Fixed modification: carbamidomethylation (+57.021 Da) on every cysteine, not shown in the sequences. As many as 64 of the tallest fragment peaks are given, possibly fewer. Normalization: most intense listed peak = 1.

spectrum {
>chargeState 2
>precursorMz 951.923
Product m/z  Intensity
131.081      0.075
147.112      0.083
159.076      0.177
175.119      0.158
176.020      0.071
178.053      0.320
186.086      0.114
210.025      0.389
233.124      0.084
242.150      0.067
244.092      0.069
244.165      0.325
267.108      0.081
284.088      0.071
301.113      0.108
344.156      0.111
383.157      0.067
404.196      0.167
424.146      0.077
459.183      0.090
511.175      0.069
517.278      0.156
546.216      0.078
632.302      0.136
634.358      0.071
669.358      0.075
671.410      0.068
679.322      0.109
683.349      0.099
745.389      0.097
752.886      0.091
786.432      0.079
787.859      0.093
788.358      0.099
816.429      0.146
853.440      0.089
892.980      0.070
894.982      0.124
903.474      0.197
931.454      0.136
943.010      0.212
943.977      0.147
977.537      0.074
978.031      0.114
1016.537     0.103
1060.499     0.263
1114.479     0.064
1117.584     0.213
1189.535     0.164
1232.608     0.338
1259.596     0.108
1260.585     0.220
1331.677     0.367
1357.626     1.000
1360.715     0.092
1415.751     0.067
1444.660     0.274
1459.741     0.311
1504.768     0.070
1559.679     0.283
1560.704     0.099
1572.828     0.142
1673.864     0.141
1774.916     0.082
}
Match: SAGQDSPAEEDALDLCPK
Estimated confidence: secure
Close rivals: none
Theoretical neutral mass: 1901.8313 Da; Cleavages seen: 15 of 17; Source protein: Peroxisome proliferator-activated receptor gamma coactivator-related protein 1 (Pprc1, Q6NZN1); Location: 536-553
Peak assignments:
131.081 → a2
147.112 → y1
159.076 → b2
186.086 → int(GQ)
244.092 → int(QD)
244.165 → y2
301.113 → int(GQD)
344.156 → b4
404.196 → y3
459.183 → b5
517.278 → y4
546.216 → b6
632.302 → y5
679.322 → y12++
745.389 → y6
816.429 → y7
931.454 → y8
1060.499 → y9
1189.535 → y10
1260.585 → y11
1357.626 → y12
1444.660 → y13
1559.679 → y14
1560.704 → y14 13C

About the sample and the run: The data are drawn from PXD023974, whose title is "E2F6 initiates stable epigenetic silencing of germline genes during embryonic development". Species sampled: Mus musculus. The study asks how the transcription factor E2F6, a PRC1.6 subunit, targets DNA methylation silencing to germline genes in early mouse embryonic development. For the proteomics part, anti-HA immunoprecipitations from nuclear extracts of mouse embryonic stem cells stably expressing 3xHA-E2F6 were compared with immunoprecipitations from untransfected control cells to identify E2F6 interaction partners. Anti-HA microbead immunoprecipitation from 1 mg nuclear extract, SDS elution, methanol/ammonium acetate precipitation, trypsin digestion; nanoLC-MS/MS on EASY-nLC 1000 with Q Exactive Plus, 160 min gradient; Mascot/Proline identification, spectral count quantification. Conditions of this sample: strain: E14TG2a embryonic stem cells; material: nuclear extract; genotype: control (no tagged E2F6); treatment: anti-HA immunoprecipitation. Acquisition was done on Q Exactive Plus.